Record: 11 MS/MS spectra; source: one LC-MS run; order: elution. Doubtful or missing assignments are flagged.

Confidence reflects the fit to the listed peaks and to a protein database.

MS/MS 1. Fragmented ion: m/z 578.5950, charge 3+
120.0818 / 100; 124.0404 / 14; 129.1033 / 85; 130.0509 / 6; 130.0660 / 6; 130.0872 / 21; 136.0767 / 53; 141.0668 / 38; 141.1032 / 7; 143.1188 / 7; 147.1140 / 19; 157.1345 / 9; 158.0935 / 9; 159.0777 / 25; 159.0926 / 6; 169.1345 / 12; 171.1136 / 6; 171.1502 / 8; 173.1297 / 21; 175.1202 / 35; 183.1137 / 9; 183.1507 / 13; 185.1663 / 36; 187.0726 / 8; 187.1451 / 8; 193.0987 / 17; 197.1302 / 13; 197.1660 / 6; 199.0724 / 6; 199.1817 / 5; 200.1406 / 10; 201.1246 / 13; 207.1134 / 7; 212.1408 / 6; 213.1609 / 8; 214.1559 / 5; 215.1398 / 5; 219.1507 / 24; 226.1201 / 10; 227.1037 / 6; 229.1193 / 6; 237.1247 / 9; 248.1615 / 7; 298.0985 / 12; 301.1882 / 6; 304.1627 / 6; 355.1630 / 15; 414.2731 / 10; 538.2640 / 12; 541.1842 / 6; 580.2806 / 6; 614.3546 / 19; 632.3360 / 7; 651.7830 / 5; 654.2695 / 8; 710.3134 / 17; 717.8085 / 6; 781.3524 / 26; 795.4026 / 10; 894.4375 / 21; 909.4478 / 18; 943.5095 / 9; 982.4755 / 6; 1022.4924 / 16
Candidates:
* GELDC[Carbamidomethyl]HQLAD[Carbamidomethyl]SFRE (0.90)
Formula: C71H108N22O27S
Bonds covered: 10 of 13
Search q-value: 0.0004
Fragment annotation:
mz,ion
120.0818,immonium F
130.0509,y1-H2O
159.0777,a2
187.0726,b2
226.1201,y3^2
304.1627,y2
538.2640,y4
541.1842,DC[Carbamidomethyl]HQ internal
580.2806,y9^2
651.7830,y10-NH3^2
710.3134,y5
717.8085,y11^2
781.3524,y6
894.4375,y7
1022.4924,y8

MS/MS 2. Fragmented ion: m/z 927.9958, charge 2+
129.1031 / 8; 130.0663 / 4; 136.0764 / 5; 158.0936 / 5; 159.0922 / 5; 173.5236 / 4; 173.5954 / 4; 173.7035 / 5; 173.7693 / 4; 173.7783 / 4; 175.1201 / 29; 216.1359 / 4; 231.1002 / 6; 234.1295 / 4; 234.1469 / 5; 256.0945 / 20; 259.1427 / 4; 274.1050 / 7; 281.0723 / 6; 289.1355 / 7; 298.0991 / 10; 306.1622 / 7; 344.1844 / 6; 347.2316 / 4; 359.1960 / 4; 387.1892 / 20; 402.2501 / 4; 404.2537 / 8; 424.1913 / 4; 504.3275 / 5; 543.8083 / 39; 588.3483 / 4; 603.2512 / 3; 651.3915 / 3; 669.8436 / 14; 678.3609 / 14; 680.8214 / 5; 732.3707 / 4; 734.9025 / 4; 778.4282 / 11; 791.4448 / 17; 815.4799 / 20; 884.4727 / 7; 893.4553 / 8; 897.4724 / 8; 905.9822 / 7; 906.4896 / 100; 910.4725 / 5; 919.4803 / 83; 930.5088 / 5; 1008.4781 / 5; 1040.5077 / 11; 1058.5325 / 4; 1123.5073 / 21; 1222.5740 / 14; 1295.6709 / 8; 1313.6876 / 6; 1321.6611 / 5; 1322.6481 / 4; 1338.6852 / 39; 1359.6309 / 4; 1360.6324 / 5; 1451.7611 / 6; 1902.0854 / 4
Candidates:
* [Carbamyl]-TELLPGDRDNLAIQTR (0.85)
Formula: C77H131N25O28
Bonds covered: 10 of 15
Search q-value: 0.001
Fragment annotation:
mz,ion
158.0936,y1-NH3
175.1201,y1
256.0945,b2-H2O
259.1427,y2-NH3
274.1050,b2
359.1960,a3
387.1892,b3
543.8083,y9^2
588.3483,y5
669.8436,b12^2
678.3609,y12^2
734.9025,y13^2
791.4448,y14^2
815.4799,y7
919.4803,precursor-NH3^2
930.5088,y8
1040.5077,b9
1338.6852,b12
1451.7611,b13

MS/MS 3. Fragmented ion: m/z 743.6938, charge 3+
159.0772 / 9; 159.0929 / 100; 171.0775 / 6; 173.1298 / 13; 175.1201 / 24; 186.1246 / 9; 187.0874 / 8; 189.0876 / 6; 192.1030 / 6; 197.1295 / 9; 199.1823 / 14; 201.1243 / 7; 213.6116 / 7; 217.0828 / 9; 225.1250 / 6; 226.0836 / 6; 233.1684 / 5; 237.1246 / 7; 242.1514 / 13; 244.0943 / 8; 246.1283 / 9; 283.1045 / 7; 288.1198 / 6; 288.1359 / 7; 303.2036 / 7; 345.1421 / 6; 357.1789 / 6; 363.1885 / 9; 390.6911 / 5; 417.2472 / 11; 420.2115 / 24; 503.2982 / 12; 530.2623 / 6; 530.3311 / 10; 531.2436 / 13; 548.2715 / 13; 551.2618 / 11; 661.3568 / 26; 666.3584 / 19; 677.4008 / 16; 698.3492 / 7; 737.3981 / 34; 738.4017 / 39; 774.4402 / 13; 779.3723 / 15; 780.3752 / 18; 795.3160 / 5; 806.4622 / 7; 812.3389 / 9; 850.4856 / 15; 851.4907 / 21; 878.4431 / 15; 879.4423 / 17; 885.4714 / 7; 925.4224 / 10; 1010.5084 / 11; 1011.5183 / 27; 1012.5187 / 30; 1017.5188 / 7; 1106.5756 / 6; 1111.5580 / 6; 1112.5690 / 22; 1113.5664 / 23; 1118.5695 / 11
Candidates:
* LQS[Formyl]GTHC[Carbamidomethyl]LWTDQLLQGSEK (0.80)
* [Formyl]-LQSGTHC[Carbamidomethyl]LWTDQLLQGSEK (0.05)
The doubt is over which residue is modified.
Fragment annotation for the leading candidate:
mz,ion
159.0929,immonium W
225.1250,b2-NH3
242.1514,b2
345.1421,TDQ internal
357.1789,b3
363.1885,y3
420.2115,y4
530.2623,y5-H2O
531.2436,y5-NH3
548.2715,y5
661.3568,y6
774.4402,y7
780.3752,y13-H2O^2
795.3160,b7-NH3
812.3389,b7
885.4714,y8-NH3
925.4224,b8
1017.5188,y9
1118.5695,y10

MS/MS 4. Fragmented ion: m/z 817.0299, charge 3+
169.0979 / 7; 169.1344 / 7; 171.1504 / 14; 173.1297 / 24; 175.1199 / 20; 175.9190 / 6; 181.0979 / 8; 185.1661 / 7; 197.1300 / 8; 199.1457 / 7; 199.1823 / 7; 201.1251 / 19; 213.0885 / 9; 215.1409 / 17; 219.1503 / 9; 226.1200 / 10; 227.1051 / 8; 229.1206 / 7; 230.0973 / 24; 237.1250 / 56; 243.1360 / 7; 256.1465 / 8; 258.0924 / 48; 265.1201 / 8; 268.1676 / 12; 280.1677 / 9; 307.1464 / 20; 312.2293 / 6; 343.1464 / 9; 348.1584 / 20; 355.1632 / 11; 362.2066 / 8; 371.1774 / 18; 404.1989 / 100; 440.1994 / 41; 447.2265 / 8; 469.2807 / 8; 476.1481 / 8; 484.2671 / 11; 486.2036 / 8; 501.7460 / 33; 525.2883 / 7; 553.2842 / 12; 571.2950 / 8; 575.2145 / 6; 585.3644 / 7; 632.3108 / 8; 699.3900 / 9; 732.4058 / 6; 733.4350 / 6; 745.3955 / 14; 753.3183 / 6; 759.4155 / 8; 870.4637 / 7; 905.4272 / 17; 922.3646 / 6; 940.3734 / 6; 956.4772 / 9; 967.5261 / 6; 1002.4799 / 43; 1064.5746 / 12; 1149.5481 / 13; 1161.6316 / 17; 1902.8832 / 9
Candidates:
* TYTVGC[Carbamidomethyl]EEC[Carbamidomethyl]TVFPC[Carbamidomethyl]LS[Formyl]IPC[Carbamidomethyl]K (0.40)
Fragment annotation:
mz,ion
237.1250,a2
265.1201,b2
307.1464,y2
348.1584,b3-H2O
371.1774,PC[Carbamidomethyl]L internal
404.1989,y3
447.2265,b4-H2O
476.1481,GC[Carbamidomethyl]EE internal
486.2036,PC[Carbamidomethyl]LS[Formyl] internal
501.7460,y8^2
632.3108,y5
745.3955,y6
905.4272,y7
922.3646,b8-H2O
940.3734,b8
1002.4799,y8
1149.5481,y9

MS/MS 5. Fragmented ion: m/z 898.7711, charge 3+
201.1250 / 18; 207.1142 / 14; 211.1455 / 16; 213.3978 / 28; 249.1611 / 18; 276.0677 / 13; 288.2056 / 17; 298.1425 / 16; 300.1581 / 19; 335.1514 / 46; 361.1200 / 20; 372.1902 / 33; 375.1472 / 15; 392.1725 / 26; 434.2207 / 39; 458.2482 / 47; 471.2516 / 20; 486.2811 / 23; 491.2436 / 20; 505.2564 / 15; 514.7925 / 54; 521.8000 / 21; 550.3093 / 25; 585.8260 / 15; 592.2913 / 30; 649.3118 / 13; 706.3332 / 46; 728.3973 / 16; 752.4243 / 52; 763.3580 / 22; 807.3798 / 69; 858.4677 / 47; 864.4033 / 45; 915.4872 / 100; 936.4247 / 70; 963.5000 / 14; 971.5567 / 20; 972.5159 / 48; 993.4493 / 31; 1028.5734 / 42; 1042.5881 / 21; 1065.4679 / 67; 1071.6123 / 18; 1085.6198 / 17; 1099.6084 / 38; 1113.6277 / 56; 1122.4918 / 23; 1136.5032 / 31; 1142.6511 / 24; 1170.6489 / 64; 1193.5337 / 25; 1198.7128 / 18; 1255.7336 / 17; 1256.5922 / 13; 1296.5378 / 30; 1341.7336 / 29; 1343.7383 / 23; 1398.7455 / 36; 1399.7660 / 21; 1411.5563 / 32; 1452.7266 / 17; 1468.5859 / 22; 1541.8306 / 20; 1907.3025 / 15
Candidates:
* [Carbamidomethyl]-AWRPALYLAALDC[Carbamidomethyl]AEETNSAVC[Carbamidomethyl]R (0.55)
Fragment annotation:
mz,ion
276.0677,DC[Carbamidomethyl] internal
300.1581,ALD internal
335.1514,y2
361.1200,C[Carbamidomethyl]AE internal
372.1902,NSAV internal
434.2207,y3
458.2482,b7^2
471.2516,b3
505.2564,y4
514.7925,b8^2
550.3093,b9^2
585.8260,b10^2
592.2913,y5
706.3332,y6
752.4243,b6
807.3798,y7
915.4872,b7
936.4247,y8
1028.5734,b8
1065.4679,y9
1071.6123,a9
1099.6084,b9
1136.5032,y10
1142.6511,a10
1170.6489,b10
1296.5378,y11
1411.5563,y12

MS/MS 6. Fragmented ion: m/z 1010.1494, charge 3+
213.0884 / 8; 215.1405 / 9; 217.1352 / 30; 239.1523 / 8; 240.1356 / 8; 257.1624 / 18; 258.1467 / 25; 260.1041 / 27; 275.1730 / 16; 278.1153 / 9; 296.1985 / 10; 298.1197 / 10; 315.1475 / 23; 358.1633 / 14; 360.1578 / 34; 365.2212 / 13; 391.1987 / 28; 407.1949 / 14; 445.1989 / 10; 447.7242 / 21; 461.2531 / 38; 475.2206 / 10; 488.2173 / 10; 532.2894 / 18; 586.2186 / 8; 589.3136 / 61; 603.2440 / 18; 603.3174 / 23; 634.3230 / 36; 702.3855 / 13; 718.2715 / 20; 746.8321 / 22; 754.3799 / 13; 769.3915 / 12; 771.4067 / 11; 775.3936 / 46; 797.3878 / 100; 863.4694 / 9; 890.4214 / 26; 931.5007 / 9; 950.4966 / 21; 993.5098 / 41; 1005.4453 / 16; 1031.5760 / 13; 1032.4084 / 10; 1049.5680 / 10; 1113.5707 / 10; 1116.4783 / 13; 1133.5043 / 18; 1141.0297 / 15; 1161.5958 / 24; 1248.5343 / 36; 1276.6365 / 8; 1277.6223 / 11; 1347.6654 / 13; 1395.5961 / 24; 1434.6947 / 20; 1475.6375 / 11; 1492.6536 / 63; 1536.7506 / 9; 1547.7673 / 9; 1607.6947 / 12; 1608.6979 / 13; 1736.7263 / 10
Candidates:
* [Carbamyl]-SFIKDYPVVSIEDPFDQDDWGAWQK (0.90)
Formula: C140H194N32O44
Bonds covered: 19 of 24
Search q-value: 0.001
Fragment annotation:
mz,ion
213.0884,DP internal
257.1624,y2-H2O
258.1467,y2-NH3
260.1041,b2-H2O
275.1730,y2
278.1153,b2
296.1985,PVV internal
315.1475,WQ internal
358.1633,IED internal
360.1578,DPF internal
391.1987,b3
407.1949,KDY internal
447.7242,b7^2
461.2531,y3
475.2206,DYPV internal
488.2173,PFDQ internal
532.2894,y4
589.3136,y5
603.2440,PFDQD internal
634.3230,b5
718.2715,PFDQDD internal
746.8321,y12^2
769.3915,a6
775.3936,y6
797.3878,b6
890.4214,y7
993.5098,b8
1005.4453,y8
1116.4783,y9-NH3
1133.5043,y9
1161.5958,b10-H2O
1248.5343,y10
1395.5961,y11
1475.6375,y12-NH3
1492.6536,y12
1607.6947,y13
1608.6979,y13 isotope
1736.7263,y14

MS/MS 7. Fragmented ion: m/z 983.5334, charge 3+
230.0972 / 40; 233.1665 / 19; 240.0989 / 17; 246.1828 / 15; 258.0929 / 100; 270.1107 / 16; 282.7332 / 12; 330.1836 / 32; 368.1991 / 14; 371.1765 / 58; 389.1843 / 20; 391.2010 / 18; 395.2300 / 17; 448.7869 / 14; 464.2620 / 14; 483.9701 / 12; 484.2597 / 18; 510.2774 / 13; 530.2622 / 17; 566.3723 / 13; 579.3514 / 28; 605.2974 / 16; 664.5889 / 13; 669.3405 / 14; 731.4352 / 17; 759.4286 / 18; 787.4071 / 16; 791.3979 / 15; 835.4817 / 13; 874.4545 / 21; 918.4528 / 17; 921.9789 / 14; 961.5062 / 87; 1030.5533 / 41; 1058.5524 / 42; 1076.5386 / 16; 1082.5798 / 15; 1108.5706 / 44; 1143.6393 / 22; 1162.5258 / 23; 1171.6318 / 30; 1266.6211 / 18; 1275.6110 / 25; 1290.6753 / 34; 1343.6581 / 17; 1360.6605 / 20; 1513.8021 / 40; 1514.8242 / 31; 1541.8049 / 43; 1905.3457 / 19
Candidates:
* GLYGIKDDVFLSVPC[Carbamidomethyl]ILGQNGIS[Formyl]DLVK (0.30)
Fragment annotation:
mz,ion
246.1828,y2
371.1765,PC[Carbamidomethyl]I internal
391.2010,b4
484.2597,PC[Carbamidomethyl]IL internal
669.3405,PC[Carbamidomethyl]ILGQ internal
759.4286,y7
961.5062,b9
1058.5524,y10
1108.5706,b10
1171.6318,y11
1290.6753,b12-H2O
1541.8049,y14

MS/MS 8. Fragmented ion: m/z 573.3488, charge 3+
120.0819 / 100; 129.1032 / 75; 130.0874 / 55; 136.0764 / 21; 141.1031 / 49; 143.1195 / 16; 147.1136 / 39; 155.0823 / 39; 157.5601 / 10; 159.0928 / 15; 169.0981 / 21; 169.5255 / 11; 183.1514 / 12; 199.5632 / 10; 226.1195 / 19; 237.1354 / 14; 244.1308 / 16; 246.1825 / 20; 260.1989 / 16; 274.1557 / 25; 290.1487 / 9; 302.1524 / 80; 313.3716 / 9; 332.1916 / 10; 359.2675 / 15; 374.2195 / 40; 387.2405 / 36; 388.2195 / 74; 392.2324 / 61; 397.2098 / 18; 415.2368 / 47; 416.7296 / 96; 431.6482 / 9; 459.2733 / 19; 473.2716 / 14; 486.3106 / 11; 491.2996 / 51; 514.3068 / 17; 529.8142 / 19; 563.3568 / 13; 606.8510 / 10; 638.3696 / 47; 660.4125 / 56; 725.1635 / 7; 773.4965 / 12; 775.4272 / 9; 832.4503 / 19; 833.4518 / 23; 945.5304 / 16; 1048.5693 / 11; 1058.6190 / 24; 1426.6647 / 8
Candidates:
* [Formyl]-ILHVFHGLLPGFLVK (0.80)
Fragment annotation:
mz,ion
120.0819,immonium F
129.1032,y1-H2O
130.0874,y1-NH3
147.1136,y1
155.0823,PG internal
237.1354,HV internal
246.1825,y2
302.1524,PGF internal
359.2675,y3
374.2195,b3-H2O
388.2195,b6^2
392.2324,b3
415.2368,LPGF internal
416.7296,b7^2
473.2716,b8^2
491.2996,b4
514.3068,PGFLV internal
529.8142,b9^2
563.3568,y5
606.8510,b11^2
638.3696,b5
660.4125,y6
773.4965,y7
775.4272,b6
832.4503,b7
945.5304,b8
1058.6190,b9

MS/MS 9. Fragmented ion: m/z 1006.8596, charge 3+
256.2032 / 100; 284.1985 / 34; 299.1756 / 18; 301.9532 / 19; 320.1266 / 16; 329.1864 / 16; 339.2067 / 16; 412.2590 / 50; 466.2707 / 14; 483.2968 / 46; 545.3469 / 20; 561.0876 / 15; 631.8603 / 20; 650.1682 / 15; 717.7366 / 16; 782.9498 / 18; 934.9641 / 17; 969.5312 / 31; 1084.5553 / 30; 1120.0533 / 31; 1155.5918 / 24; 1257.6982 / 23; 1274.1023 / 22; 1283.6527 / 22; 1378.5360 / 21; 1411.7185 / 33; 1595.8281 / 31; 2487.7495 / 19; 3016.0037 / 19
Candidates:
* [Carbamidomethyl]-ILQAVQAAEDAAGQALQQADHTWATVVR (0.40)
Fragment annotation:
mz,ion
256.2032,a2
284.1985,b2
299.1756,QAV internal
412.2590,b3
466.2707,b4-NH3
483.2968,b4
545.3469,y5
969.5312,y8
1084.5553,y9
1155.5918,y10
1283.6527,y11
1411.7185,y12
1595.8281,y14

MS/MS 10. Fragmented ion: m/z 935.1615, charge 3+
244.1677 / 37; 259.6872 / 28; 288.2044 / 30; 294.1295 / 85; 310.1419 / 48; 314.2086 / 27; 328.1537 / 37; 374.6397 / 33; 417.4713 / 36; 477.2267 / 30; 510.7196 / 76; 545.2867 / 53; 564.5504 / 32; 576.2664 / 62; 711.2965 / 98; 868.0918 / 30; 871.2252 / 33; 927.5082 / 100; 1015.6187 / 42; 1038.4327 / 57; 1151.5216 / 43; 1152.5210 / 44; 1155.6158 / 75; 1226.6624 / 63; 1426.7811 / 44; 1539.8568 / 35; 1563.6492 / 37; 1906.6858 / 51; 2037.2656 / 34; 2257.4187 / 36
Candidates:
* [Carbamyl]-MFQNFPTELLLSLAVEPLTANFHK (0.30)
Fragment annotation:
mz,ion
294.1295,a2
310.1419,PTE-H2O internal
314.2086,LLS internal
328.1537,PTE internal
545.2867,y4
711.2965,b5
927.5082,y8
1038.4327,b8
1151.5216,b9
1152.5210,b9 isotope
1155.6158,y10
1226.6624,y11
1426.7811,y13
1539.8568,y14

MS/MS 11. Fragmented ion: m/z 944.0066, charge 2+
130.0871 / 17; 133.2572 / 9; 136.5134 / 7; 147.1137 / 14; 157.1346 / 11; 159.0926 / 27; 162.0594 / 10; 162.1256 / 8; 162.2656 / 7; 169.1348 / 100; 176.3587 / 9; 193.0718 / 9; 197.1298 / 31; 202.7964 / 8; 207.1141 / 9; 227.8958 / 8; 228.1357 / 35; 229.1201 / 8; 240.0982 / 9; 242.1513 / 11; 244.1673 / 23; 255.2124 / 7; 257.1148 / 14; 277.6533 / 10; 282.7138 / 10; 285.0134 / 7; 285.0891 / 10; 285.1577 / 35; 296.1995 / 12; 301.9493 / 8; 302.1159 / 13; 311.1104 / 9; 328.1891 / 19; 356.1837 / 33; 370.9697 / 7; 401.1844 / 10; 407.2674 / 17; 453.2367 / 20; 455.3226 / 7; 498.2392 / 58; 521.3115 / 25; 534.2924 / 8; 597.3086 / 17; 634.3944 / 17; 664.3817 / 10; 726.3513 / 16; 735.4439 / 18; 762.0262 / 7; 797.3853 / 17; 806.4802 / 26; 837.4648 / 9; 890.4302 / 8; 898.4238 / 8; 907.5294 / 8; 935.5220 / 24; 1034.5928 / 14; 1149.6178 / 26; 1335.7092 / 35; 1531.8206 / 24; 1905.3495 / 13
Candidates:
* [Formyl]-LDVPVWDVEATLNFLK (0.85)
Formula: C89H135N19O26
Bonds covered: 13 of 15
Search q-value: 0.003
Fragment annotation:
mz,ion
130.0871,y1-NH3
147.1137,y1
159.0926,immonium W
229.1201,a2
257.1148,b2
296.1995,VPV internal
328.1891,a3
356.1837,b3
401.1844,VWD internal
407.2674,y3
453.2367,b4
498.2392,PVWD internal
521.3115,y4
534.2924,b5-H2O
597.3086,PVWDV internal
634.3944,y5
726.3513,PVWDVE internal
735.4439,y6
806.4802,y7
935.5220,y8
1034.5928,y9
1149.6178,y10
1335.7092,y11
1531.8206,y13

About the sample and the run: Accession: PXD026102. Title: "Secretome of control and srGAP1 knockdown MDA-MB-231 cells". Taxonomy: Homo sapiens. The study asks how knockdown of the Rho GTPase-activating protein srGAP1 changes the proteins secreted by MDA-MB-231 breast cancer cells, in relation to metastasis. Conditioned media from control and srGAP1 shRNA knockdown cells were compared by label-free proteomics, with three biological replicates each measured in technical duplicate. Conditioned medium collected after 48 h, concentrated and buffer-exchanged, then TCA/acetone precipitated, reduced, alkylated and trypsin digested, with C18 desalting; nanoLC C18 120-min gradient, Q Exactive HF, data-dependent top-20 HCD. Experimental condition: strain: MDA-MB-231; material: conditioned medium (secretome); health: breast cancer; time: 48 h conditioning. Peptides were produced with trypsin as the protease. These spectra were measured on Q Exactive HF.